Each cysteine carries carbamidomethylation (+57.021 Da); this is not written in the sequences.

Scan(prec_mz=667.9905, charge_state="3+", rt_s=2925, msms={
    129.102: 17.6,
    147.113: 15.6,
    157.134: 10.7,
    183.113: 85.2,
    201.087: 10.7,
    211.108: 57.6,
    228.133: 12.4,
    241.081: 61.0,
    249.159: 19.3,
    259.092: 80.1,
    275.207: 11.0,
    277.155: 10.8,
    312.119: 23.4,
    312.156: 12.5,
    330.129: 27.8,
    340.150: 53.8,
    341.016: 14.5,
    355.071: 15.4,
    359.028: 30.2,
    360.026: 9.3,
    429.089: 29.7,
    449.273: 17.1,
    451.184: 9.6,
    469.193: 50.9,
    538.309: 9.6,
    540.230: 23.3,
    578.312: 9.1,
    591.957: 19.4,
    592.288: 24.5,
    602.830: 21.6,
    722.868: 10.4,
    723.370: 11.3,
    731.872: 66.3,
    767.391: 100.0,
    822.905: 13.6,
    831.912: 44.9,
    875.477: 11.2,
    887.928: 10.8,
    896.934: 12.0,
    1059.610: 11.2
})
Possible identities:
- (pyro)-QVEEAEEEIDRLESSKK (very high, 99%)
Chemical formula: C83H136N22O35 | Mass error: -2.1 ppm | Explained intensity: 79% | Cleavages seen: 10 of 16 | Protein: Cingulin-like protein 1 (CGNL1, Q0VF96) | Position in protein: 1214-1230 | Observed mass: 2000.950 Da
Assignments: y1 = 147.113; y2 = 275.207; y4 = 449.273; y5 = 578.312; y9 2+ = 538.309; y10 2+ = 602.830; y12 2+ = 731.872; y13 2+ = 767.391; y14 2+ = 831.912; b2 = 211.108; b3 = 340.150; b4 = 469.193; b5 = 540.230; y1-H2O = 129.102; y12-H2O 2+ = 722.868; y14-H2O 2+ = 822.905; y15-NH3 2+ = 887.928; b4-H2O = 451.184; a2 = 183.113; a3 = 312.156; internal EA = 201.087; internal EE-H2O = 241.081; internal EE = 259.092; internal EEA-H2O = 312.119; internal EEA = 330.129; y12-H2O 2+ M+1 = 723.370

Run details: The sample is from Homo sapiens. The digest was prepared with trypsin. How were the ions fragmented? By HCD.